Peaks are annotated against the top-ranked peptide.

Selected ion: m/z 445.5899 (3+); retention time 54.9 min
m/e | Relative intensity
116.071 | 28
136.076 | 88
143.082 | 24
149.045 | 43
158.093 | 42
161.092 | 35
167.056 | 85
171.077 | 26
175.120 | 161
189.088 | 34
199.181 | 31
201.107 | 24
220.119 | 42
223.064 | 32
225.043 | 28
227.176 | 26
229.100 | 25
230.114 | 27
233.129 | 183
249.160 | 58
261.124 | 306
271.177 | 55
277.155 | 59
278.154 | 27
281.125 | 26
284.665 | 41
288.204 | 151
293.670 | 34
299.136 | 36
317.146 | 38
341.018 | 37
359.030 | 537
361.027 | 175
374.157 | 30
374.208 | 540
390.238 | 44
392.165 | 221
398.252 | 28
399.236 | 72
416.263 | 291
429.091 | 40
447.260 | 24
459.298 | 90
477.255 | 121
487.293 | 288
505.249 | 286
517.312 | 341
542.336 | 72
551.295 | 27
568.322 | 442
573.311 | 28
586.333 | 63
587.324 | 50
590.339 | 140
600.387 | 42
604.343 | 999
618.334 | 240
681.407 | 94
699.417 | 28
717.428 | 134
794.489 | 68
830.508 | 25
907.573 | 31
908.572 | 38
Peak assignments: 175.120 = y1, 288.204 = y2, 416.263 = y3, 517.312 = y4, 604.343 = y5, 717.428 = y6, 830.508 = y7, 229.100 = b2, 392.165 = b3, 505.249 = b4, 618.334 = b5, 158.093 = y1-NH3, 271.177 = y2-NH3, 398.252 = y3-H2O, 399.236 = y3-NH3, 586.333 = y5-H2O, 293.670 = y5-H2O++, 699.417 = y6-H2O, 374.157 = b3-H2O, 201.107 = a2, 477.255 = a4, 590.339 = a5, 161.092 = ST-CO internal, 171.077 = ST-H2O internal, 189.088 = ST internal, 199.181 = LL-CO internal, 227.176 = LL internal, 230.114 = TQ internal, 233.129 = PY-CO internal, 249.160 = YL-CO internal, 261.124 = PY internal, 277.155 = YL internal, 299.136 = STQ-H2O internal, 317.146 = STQ internal, 374.208 = PYL internal, 390.238 = YLL internal, 487.293 = PYLL internal, 136.076 = Imm-Y
Candidates: {"MPYLLISTQIR": 0.99}
Mods: none; Elemental formula: C61H103N15O16S; Monoisotopic mass: 1333.7428 Da; Mass error: +3.8 ppm; Bonds covered: 9 of 10; Protein match: GTP cyclohydrolase 1 feedback regulatory protein (GCHFR, P30047); Species: Homo sapiens; Observed mass: 1333.748 Da; Order not fixed by the main ion series: M1-P2

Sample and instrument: Sample organism: Homo sapiens. Cleavage enzyme: trypsin. Fragmented using HCD.